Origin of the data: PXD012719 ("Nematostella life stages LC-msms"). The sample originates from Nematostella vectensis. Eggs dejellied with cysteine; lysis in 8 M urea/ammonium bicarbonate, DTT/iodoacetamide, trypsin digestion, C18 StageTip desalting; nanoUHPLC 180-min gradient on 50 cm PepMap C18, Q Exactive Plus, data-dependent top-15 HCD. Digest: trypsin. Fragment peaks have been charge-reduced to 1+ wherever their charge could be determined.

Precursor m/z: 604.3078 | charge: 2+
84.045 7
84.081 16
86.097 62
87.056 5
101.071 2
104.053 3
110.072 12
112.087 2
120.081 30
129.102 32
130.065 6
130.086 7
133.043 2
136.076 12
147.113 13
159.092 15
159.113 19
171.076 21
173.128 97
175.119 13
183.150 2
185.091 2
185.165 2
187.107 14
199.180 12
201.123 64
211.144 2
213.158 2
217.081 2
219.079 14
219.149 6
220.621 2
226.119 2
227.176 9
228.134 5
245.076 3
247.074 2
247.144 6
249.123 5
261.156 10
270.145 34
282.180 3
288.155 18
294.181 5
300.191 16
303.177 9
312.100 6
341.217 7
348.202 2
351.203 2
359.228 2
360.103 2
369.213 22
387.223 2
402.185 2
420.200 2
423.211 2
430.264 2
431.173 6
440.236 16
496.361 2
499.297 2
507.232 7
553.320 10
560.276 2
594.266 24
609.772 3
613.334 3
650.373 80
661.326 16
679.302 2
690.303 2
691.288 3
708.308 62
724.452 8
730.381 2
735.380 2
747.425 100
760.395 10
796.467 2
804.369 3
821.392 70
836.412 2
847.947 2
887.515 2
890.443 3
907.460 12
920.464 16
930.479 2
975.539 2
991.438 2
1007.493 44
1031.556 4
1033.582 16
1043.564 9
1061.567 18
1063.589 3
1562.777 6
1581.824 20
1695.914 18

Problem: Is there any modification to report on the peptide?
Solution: No, none.

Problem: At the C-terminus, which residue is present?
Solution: R, that is, arginine.

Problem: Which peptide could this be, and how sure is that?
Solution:
1. SLSVLNSSNMR - 99%

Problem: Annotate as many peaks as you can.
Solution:
ion	m/z
L/I immonium	86.097
N immonium	87.056
M immonium	104.053
R-NH3 immonium	112.087
SV-CO internal	159.113
a2	173.128
y1	175.119
VL-CO internal	185.165
SV internal	187.107
b2	201.123
VL internal	213.158
LN internal	228.134
b3-H2O	270.145
LSV-H2O internal	282.180
b3	288.155
LSV internal	300.191
a4	359.228
b4-H2O	369.213
b4	387.223
y3	420.200
y4	507.232
y5	594.266
y6-H2O	690.303
y6-NH3	691.288
y6	708.308
y7-NH3	804.369
y7	821.392
y8	920.464
y9	1007.493

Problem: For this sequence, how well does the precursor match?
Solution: We calculate m/z 604.3086, so the error is -1.3 ppm.

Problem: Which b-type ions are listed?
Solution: b2, b3 and b4.

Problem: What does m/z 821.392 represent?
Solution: Peak m/z 821.392 -> y7: the last 7 residues (LNSSNMR), charge 1+.

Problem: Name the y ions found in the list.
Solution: y1, y3, y4, y5, y6, y7, y8 and y9.